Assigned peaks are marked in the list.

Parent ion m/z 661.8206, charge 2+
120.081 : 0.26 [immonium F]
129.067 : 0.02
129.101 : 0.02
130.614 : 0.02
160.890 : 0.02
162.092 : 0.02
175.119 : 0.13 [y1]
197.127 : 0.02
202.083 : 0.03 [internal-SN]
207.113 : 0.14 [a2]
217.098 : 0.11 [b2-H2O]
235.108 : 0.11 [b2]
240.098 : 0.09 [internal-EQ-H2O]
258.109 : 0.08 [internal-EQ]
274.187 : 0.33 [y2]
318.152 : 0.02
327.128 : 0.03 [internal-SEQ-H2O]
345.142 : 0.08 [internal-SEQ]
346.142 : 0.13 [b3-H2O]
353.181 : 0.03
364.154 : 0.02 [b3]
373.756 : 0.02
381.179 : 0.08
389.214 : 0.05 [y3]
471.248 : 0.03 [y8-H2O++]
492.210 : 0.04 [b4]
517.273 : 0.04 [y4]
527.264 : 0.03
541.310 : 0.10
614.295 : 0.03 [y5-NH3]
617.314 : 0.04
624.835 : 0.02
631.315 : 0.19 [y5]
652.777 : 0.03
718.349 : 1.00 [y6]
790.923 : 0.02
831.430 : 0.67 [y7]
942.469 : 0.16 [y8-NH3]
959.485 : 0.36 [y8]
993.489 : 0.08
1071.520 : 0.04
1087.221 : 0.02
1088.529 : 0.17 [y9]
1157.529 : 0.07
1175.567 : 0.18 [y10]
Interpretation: FSEQLSNQDVR - very strong
Modified residues: none
Elemental formula: C55H87N17O21
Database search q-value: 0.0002
Species: Trichoplusia ni
Observed mass: 1321.627 Da
Residues whose order the peaks leave open: none

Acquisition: The study covers Spodoptera frugiperda and Trichoplusia ni. Proteins were subjected to digestion with trypsin. Peaks come from MaxQuant's processed lists, in which most multiply charged fragments are given as 1+.